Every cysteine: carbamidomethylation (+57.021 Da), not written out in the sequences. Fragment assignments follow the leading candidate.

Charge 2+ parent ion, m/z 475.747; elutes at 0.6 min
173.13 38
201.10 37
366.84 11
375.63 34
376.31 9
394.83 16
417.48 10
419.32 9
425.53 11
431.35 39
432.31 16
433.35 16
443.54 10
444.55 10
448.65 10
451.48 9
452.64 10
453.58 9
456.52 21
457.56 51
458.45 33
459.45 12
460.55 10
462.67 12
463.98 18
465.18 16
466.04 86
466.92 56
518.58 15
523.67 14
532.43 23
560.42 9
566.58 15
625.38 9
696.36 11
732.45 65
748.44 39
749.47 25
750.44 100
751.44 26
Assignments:
y(5)	433.35
y(6)	532.43
y(7)	750.44
y(8)^2	425.53
b(2)	201.10
b(3)	419.32
a(2)	173.13
y(7) isotope	751.44
Shortlist: {"TVW[Dioxidation]VTGAGK": "90%"}
Chemical formula: C42H67N11O14; Monoisotopic mass: 949.4869 Da; Backbone bonds with an ion: 4 of 8; Measured neutral mass: 949.479 Da

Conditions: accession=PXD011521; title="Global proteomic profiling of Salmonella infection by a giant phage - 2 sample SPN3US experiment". The study profiles the proteome of Salmonella enterica serovar Typhimurium cells infected with the giant phage SPN3US. It compares them with an uninfected culture at 20 minutes post infection. Each sample's gel lane was cut into six slices that were analysed separately. Cells pelleted and boiled in SDS buffer; SDS-PAGE with six gel slices per lane; TCEP reduction, iodoacetamide alkylation, trypsin digestion; label-free HPLC-ESI-MS/MS on an LTQ Orbitrap Velos Pro. The digestion used trypsin. Spectrometer: LTQ Orbitrap Velos. Expect fragment mass errors of up to 0.5 m/z.